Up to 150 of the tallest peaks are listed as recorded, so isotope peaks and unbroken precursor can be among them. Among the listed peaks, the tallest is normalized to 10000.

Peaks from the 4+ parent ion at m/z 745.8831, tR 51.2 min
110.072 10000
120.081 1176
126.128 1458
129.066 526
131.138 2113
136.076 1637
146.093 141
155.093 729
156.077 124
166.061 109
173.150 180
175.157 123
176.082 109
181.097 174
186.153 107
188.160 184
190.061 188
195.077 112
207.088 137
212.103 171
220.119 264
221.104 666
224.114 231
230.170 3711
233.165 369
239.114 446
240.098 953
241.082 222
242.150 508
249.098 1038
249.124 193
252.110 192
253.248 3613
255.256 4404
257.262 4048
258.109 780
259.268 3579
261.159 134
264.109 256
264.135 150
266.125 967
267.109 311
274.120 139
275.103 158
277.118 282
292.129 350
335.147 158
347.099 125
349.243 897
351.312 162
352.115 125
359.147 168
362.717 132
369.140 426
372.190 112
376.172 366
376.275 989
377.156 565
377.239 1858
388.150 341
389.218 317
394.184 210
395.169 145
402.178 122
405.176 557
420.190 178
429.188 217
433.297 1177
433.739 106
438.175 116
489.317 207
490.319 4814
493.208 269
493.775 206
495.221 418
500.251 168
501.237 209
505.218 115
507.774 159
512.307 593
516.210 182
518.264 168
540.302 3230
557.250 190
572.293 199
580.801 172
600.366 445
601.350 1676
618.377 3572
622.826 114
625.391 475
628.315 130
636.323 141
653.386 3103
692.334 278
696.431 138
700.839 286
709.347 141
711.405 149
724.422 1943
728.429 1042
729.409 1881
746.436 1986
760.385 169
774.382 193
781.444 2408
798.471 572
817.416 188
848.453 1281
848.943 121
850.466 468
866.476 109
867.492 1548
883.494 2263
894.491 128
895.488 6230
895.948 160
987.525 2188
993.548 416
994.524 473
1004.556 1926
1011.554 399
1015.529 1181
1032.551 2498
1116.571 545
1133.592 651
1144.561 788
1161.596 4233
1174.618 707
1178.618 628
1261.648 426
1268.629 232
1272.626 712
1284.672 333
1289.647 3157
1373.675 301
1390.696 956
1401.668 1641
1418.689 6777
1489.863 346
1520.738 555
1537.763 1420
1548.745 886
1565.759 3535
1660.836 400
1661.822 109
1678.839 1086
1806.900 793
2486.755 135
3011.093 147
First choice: [TMT6plex]-FYLAGNHEQEFLQYQHQQGGK[TMT6plex] (confident, 99%)
Modifications: a TMT 6/10/11-plex tag on the N-terminus and a TMT 6/10/11-plex tag on K21
Chemical formula: C130[13C]8H200N34[15N]2O38
Mass error: -0.0 ppm
Bond coverage: 19 of 20
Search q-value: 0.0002
Precursor neutral mass: 2979.503 Da
Annotation: 376.275 [y1], 433.297 [y2], 490.319 [y3], 618.377 [y4], 883.494 [y6], 1011.554 [y7], 1174.618 [y8], 377.239 [b1], 540.302 [b2], 653.386 [b3], 724.422 [b4], 781.444 [b5], 895.488 [b6], 1032.551 [b7], 1161.596 [b8], 1289.647 [b9], 1418.689 [b10], 1565.759 [b11], 1678.839 [b12], 1806.900 [b13], 600.366 [y4-H2O], 601.350 [y4-NH3], 729.409 [y5-NH3], 866.476 [y6-NH3], 433.739 [y6-NH3 2+], 994.524 [y7-NH3], 1015.529 [b7-NH3], 507.774 [b7-H2O 2+], 1144.561 [b8-NH3], 572.293 [b8-H2O 2+], 1272.626 [b9-NH3], 636.323 [b9-H2O 2+], 1401.668 [b10-NH3], 700.839 [b10-H2O 2+], 774.382 [b11-H2O 2+], 1660.836 [b12-H2O], 349.243 [a1], 512.307 [a2], 625.391 [a3], 696.431 [a4], 867.492 [a6], 1004.556 [a7], 1133.592 [a8], 1261.648 [a9], 1390.696 [a10], 1537.763 [a11], 129.066 [AG internal], 224.114 [NH-CO internal], 233.165 [FL-CO internal], 239.114 [HE-CO internal], 240.098 [EQ-H2O internal], 242.150 [LQ internal], 249.098 [HE-H2O internal], 249.124 [EF-CO internal], 252.110 [NH internal], 258.109 [EQ internal], 261.159 [FL internal], 264.135 [QY-CO internal], 266.125 [QH internal], 267.109 [HE internal], 277.118 [EF internal], 292.129 [QY internal], 377.156 [HEQ-H2O internal], 389.218 [FLQ internal], 394.184 [QHQ internal], 395.169 [HEQ internal], 405.176 [QEF internal], 420.190 [QYQ internal], 429.188 [YQH internal], 438.175 [GNHE internal], 518.264 [QEFL internal], 557.250 [QYQH internal], 110.072 [immonium H], 120.081 [immonium F], 136.076 [immonium Y], 230.170 [tag ion], 126.128 [reporter], 131.138 [reporter]

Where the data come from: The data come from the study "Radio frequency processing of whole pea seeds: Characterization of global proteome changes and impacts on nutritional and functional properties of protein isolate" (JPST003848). organism=Lathyrus oleraceus subsp. oleraceus. Recorded for this sample: material: seed protein isolate. Proteolysis was carried out with trypsin. The instrument used was Q Exactive.